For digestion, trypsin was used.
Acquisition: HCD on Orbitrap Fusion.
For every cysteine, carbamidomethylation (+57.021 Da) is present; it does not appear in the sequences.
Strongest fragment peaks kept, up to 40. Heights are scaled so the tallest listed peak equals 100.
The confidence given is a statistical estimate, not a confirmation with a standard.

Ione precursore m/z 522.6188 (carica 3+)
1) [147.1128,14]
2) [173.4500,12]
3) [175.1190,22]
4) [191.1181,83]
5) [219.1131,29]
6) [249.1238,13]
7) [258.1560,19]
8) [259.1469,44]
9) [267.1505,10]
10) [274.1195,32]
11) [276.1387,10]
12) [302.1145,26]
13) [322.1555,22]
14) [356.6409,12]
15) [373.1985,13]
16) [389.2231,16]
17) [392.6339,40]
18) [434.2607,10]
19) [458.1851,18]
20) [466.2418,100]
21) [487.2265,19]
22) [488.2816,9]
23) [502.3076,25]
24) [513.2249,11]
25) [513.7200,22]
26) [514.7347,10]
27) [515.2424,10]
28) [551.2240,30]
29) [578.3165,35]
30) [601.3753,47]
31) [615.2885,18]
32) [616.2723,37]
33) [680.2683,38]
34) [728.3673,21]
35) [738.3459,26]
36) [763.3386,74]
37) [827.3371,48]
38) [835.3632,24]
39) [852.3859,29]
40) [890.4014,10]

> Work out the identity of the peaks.
147.11 y1+ +K | 434.26 y4+ +SSL | 578.32 y6+ +GS | 738.35 y7+ +C | 852.39 y8+ +N | 276.14 b2+ +M(ox)K | 389.22 b3+ +I | 502.31 b4+ +L | 601.38 b5+ +V | 835.36 y8-NH3+

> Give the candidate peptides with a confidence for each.
M(ox)KILVINCGSSSLK, high, 99%

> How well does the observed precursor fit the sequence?
m/z (calc) = 522.6178; error = +1.8 ppm.

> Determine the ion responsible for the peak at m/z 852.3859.
m/z 852.3859: y8+, the last 8 residues (NCGSSSLK), charge 1+.

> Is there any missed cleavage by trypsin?
1, on the C-terminal side of K2.

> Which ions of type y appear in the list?
y1, y4, y6, y7 and y8.